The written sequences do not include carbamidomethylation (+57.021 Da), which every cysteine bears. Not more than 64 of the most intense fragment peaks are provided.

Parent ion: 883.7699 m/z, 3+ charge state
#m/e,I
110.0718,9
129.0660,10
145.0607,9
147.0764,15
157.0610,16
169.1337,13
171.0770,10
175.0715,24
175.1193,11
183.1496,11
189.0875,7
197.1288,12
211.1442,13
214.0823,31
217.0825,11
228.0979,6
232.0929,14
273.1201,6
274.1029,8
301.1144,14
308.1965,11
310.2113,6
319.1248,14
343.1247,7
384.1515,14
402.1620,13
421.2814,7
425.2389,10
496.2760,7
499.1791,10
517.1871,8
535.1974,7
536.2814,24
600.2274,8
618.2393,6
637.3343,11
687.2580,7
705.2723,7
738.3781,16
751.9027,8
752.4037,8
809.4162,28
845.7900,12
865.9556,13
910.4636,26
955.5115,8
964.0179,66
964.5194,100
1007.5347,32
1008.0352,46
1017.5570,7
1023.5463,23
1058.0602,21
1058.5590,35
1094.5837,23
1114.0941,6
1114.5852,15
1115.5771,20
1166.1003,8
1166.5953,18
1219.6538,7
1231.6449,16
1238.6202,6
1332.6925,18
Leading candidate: SSGSTDTSPVIDAVTHALTATTPYTR
Conf.: 0.99
Modified residues: none
Molecular formula: C112H181N31O43
Mass error: -1.9 ppm
Bonds covered: 19 of 25
From protein: D-beta-hydroxybutyrate dehydrogenase, mitochondrial (BDH1, Q02338)
Residues: 289-314
Observed mass: 2648.288 Da
Stretches of unproven order: P9-V10, I11-D12, A13-V14, P23-T25
Fragment assignments:
175.1193,y1
536.2814,y4
637.3343,y5
738.3781,y6
809.4162,y7
910.4636,y8
1023.5463,y9
1094.5837,y10
1231.6449,y11
1332.6925,y12
751.9027,y14^2+
865.9556,y16^2+
964.0179,y18^2+
1007.5347,y19^2+
1058.0602,y20^2+
1115.5771,y21^2+
1166.1003,y22^2+
175.0715,b2
232.0929,b3
319.1248,b4
535.1974,b6
955.5115,y18-NH3^2+
157.0610,b2-H2O
214.0823,b3-H2O
301.1144,b4-H2O
402.1620,b5-H2O
517.1871,b6-H2O
618.2393,b7-H2O
705.2723,b8-H2O
147.0764,a2
145.0607,int. SG
169.1337,int. PV-CO
171.0770,int. ST-H2O
189.0875,int. ST
197.1288,int. PV
217.0825,int. TD
310.2113,int. PVI
425.2389,int. PVID
496.2760,int. PVIDA
110.0718,Imm-H
752.4037,y14^2+ 13C
964.5194,y18^2+ 13C
1008.0352,y19^2+ 13C
1058.5590,y20^2+ 13C
1166.5953,y22^2+ 13C

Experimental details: In terms of species, the sample is from Homo sapiens. The sample: method: Q Exactive, LC-MS/MS. Fragment ions were generated by HCD.